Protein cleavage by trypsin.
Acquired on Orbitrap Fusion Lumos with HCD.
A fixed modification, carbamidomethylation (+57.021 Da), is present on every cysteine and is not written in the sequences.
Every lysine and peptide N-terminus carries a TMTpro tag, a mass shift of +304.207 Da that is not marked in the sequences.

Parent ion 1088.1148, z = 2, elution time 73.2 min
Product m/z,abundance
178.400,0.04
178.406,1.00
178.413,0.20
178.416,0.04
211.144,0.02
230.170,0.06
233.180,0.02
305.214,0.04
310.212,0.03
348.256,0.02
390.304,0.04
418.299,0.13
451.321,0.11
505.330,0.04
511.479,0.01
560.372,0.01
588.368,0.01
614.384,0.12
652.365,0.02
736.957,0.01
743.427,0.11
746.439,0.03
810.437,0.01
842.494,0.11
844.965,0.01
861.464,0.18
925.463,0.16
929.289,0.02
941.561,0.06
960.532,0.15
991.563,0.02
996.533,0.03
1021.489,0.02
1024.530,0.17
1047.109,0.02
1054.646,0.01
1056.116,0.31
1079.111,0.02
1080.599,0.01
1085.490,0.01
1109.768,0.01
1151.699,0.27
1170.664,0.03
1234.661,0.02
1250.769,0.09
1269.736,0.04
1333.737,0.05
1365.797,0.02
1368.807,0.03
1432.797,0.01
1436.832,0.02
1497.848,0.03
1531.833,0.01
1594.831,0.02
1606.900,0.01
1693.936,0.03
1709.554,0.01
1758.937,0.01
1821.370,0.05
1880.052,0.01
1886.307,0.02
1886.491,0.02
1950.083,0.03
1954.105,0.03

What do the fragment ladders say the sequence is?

For the precursor at m/z 1088.1148 in charge state 2+, the neutral mass is 2174.215 Da.

For the y series, read from the C-terminus and start from water plus a proton (19.018):
y1 451.321: +432.303 = K(+304.21)
y2 614.384: +163.063 = Y
y3 743.427: +129.043 = E
y4 842.494: +99.067 = V
y5 941.561: +99.067 = V
y6 1054.646: +113.085 = L/I
y7 1151.699: +97.053 = P
y8 1250.769: +99.070 = V
y9 1365.797: +115.028 = D
y10 1436.832: +71.035 = A
End of the y ladder to MH+: 738.39 = an unread stretch

Stepping through the b ions from the N-terminus, beginning from a proton (1.007):
b1 418.299: +417.292 = L/I with the terminal +304.21
b2 505.330: +87.031 = S
b3 652.365: +147.035 = M(+15.99)
b5 810.437: +158.072 = a gap, perhaps A + S, or G + T
b6 925.463: +115.026 = D
b7 1024.530: +99.067 = V
b9 1234.661: +210.131 = a gap, perhaps L/I + P
b10 1333.737: +99.076 = V
b11 1432.797: +99.060 = V
What remains between the final b ion and the whole peptide (MH+, less water)? 724.41 = an unread stretch

Given the precursor mass, the b ion at 652.365 and the y ion at 1436.832 break bonds that are 87.03 apart: S

The assignment is LSM(ox)SADVPLVVEYK, and calculation gives its mass as 2174.215 Da. The ladders do not distinguish L from I.

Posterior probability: 0.99
Labelled peaks:
- 451.321: y1
- 614.384: y2
- 743.427: y3
- 842.494: y4
- 941.561: y5
- 1054.646: y6
- 1151.699: y7
- 1250.769: y8
- 1365.797: y9
- 1436.832: y10
- 418.299: b1
- 505.330: b2
- 652.365: b3
- 810.437: b5
- 925.463: b6
- 1024.530: b7
- 1234.661: b9
- 1333.737: b10
- 1432.797: b11
- 1606.900: y12-64
- 1693.936: y13-64
- 588.368: b3-64
- 746.439: b5-64
- 861.464: b6-64
- 960.532: b7-64
- 1170.664: b9-64
- 1269.736: b10-64
- 1368.807: b11-64
- 1497.848: b12-64
- 390.304: a1
- 996.533: a7
- 1056.116: precursor-64^2
- 1079.111: precursor-18^2
- 310.212: internal VPL
- 305.214: intact tag